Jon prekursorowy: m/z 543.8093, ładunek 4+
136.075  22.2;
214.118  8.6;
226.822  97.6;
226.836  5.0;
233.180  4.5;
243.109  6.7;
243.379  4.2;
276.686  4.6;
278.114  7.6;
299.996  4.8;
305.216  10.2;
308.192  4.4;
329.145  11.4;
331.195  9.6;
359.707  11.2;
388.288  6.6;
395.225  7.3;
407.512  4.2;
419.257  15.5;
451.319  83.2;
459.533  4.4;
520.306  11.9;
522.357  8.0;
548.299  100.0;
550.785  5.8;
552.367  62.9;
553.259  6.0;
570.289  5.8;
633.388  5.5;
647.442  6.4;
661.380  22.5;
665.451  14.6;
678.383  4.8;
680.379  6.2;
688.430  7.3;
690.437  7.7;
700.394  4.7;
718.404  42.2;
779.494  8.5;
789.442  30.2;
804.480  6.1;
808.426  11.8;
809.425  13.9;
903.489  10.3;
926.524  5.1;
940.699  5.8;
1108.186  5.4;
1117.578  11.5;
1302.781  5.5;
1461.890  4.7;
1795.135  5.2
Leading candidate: (+304.21)-GGELGANVDIYNLTK(+304.21)
ID confidence: 99%
Formula: C84[13C]14H160N20[15N]4O30; Monoisotopic mass: 2171.2083 Da; Precursor error: -0.1 ppm; Intensity explained: 64%; Bonds covered: 11 of 14; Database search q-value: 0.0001; Taxon: Bdellovibrio bacteriovorus; Measured neutral mass: 2171.208 Da; Order not fixed by the main ion series: G1-G2, V8-D9, I10-Y11
Identified fragments:
451.319,y1
552.367,y2
276.686,y2(2+)
665.451,y3
779.494,y4
419.257,b2
548.299,b3
661.380,b4
718.404,b5
789.442,b6
903.489,b7
1117.578,b9
647.442,y3-H2O
700.394,b5-H2O
520.306,a3
633.388,a4
214.118,internal NV
243.109,internal GAN
278.114,internal YN
329.145,internal NVD
136.075,immonium Y
305.216,tag ion

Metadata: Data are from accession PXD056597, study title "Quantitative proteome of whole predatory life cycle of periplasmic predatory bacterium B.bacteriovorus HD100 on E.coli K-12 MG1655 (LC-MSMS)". Material from Bdellovibrio bacteriovorus HD100 was analysed. Conditions of this sample: strain: HD100 and K-12 MG1655; material: cell pellet; genotype: wild type; medium: Ca/HEPES buffer. The proteins underwent trypsin digestion. The instrument in this experiment was Orbitrap Fusion Lumos.